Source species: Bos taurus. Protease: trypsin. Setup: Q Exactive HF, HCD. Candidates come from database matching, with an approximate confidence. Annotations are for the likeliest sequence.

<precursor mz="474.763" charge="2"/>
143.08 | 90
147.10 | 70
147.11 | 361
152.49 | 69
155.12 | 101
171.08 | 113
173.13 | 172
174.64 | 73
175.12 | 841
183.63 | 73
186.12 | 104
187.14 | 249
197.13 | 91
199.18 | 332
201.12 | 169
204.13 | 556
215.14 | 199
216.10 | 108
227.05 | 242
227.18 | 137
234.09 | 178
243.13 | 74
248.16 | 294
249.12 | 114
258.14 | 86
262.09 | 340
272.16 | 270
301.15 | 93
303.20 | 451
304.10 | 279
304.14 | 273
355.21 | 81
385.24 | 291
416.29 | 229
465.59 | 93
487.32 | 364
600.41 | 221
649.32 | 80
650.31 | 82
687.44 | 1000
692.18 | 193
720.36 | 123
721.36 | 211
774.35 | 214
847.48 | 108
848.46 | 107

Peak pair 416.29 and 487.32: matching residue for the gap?
A gap of 71.03 fits alanine (A), residue mass 71.04.

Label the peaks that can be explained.
- 147.11: y1
- 186.12: y2-18
- 204.13: y2
- 234.09: a2
- 262.09: b2
- 272.16: internal SIA
- 303.20: y3
- 385.24: internal SIAL
- 416.29: y4
- 487.32: y5
- 600.41: y6
- 687.44: y7
- 847.48: y8

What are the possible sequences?
TC[+57.0215]SIALVGK
Reliability: near certain

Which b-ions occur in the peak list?
b2.

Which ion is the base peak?
That peak, m/z 687.44, is y7: the last 7 residues (SIALVGK), charge 1+.

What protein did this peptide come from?
CTP synthase 2 (CTPS2, Q1RMS2), residues 298 to 306; it is shared, with other genes numbering 1.

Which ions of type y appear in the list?
y1, y2, y3, y4, y5, y6, y7 and y8.